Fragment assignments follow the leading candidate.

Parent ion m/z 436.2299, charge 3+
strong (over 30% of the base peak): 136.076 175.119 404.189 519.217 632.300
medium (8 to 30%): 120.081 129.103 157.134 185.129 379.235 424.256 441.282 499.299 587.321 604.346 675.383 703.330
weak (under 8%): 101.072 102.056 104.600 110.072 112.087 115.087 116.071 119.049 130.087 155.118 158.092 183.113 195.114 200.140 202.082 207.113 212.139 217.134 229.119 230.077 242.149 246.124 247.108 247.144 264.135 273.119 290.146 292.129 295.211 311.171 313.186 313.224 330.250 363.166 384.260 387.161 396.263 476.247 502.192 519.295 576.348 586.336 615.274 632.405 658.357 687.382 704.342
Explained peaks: 101.072 imm(Q), 112.087 imm(R-NH3), 136.076 imm(Y), 157.134 internal-AL-CO, 158.092 y1-NH3, 175.119 y1, 183.113 b2-NH3, 185.129 internal-AL, 200.140 b2, 202.082 internal-DN-CO, 212.139 b4-H2O 2+, 229.119 internal-ID, 230.077 internal-DN, 242.149 internal-LQ, 264.135 internal-QY-CO, 273.119 y2-NH3, 290.146 y2, 292.129 internal-QY, 295.211 b3-H2O, 313.186 internal-ALQ, 313.224 b3, 363.166 internal-QYA, 387.161 y3-NH3, 404.189 y3, 424.256 b4-NH3, 441.282 b4, 502.192 y4-NH3, 519.217 y4, 576.348 a5, 586.336 b5-H2O, 587.321 b5-NH3, 604.346 b5, 615.274 y5-NH3, 632.300 y5, 658.357 b6-NH3, 675.383 b6
Assignment: KALQYAIDNDR, 0.99
Elemental formula: C56H91N17O19 | Monoisotopic mass: 1305.6677 Da | Intensity explained: 76% | Protein match: Isocitrate dehydrogenase [NADP] (icd, A0ABR4RLH2) | Neutral mass: 1305.668 Da

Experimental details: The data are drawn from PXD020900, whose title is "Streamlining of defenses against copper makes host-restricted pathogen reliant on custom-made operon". The sample originates from Bordetella bronchiseptica. French press lysis; ultracentrifugation into soluble and insoluble fractions; short SDS-PAGE stacking, one gel slice per sample, in-gel trypsin digestion; nanoLC C18 500 mm, 170 min gradient; Q Exactive HCD top-15 DDA. Sample conditions: material: cells; medium: Stainer-Scholte medium. Digestion of the proteins employed trypsin. The instrument was Q Exactive.